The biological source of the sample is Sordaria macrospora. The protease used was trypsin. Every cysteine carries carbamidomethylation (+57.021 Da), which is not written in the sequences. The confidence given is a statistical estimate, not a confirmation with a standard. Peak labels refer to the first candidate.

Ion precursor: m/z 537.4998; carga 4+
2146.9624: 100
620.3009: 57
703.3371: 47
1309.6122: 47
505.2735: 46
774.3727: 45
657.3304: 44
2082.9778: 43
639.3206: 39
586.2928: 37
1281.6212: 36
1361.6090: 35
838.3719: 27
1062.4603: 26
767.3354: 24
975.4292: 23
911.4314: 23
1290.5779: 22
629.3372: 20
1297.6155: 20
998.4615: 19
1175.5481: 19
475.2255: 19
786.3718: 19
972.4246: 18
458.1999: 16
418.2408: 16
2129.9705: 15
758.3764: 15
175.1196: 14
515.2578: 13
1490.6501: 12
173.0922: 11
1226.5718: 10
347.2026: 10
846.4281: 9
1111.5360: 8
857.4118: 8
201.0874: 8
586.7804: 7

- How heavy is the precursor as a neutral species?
  Computed: 2145.970 Da. Method: (m/z − 1.00728) × 4.

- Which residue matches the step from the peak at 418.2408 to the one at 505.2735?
  Here the gap is 87.0327, a match for serine (S) with its residue mass of 87.0320.

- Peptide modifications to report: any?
  Yes, this peptide carries oxidation on M14.

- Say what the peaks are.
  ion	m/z
internal-AT	173.0922
y1	175.1196
internal-AE	201.0874
y3	347.2026
y4	418.2408
b4	458.1999
y5	505.2735
internal-DRDK	515.2578
b5	586.2928
b11 2+	586.7804
y6	620.3009
a6	629.3372
b6-H2O	639.3206
b6	657.3304
y7-CH4SO	703.3371
a7	758.3764
y7	767.3354
y8-CH4SO	774.3727
b7	786.3718
y8	838.3719
b8	857.4118
y9-CH4SO	911.4314
y9	975.4292
y10-CH4SO	998.4615
y10	1062.4603
y11	1175.5481
y12-CH4SO	1226.5718
a12	1281.6212
y12	1290.5779
y13-CH4SO	1297.6155
b12	1309.6122
y13	1361.6090
y14	1490.6501

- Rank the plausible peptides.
  #1 ADRDKAEADLSHAM[Oxidation]DSATAR, confident, 99%

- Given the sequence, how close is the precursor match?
  Compared with the calculated m/z (537.5000), the error amounts to -0.4 ppm.

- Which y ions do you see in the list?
  y1, y3, y4, y5, y6, y7, y8, y9, y10, y11, y12, y13 and y14.

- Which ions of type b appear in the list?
  b4, b5, b6, b7, b8, b11 and b12.

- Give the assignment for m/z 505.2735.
  The ion at m/z 505.2735 is y5, corresponding to the last 5 residues (SATAR), charge 1+.